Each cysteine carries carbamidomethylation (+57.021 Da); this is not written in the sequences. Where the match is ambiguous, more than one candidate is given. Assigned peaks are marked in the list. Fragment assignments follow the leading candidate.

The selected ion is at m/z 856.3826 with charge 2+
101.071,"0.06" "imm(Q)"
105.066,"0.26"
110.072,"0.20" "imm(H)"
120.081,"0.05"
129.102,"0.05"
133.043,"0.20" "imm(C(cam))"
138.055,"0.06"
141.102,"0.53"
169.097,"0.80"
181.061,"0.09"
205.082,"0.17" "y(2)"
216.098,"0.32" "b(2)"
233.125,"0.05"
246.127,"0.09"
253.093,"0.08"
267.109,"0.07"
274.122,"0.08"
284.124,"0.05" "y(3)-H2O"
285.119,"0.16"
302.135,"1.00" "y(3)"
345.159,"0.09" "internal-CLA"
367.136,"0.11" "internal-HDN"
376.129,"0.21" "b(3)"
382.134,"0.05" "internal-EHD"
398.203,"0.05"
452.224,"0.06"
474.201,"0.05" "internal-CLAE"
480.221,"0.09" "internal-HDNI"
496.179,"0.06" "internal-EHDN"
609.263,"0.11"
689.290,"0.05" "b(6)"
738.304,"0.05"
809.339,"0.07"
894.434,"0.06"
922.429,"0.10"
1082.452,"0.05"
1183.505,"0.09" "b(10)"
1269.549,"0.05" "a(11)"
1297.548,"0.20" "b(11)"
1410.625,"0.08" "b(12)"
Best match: SQCLAEIEHDNIPAD
Reliability: confident
Mods: only the fixed ones; Formula: C70H110N20O28S; Explained intensity: 52%; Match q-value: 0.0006; From protein: Albumin (Alb, P02770); Measured neutral mass: 1710.751 Da; Peptide ends: one end was not made by the enzyme

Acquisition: Sample source (organism): Rattus norvegicus. The digestion used trypsin.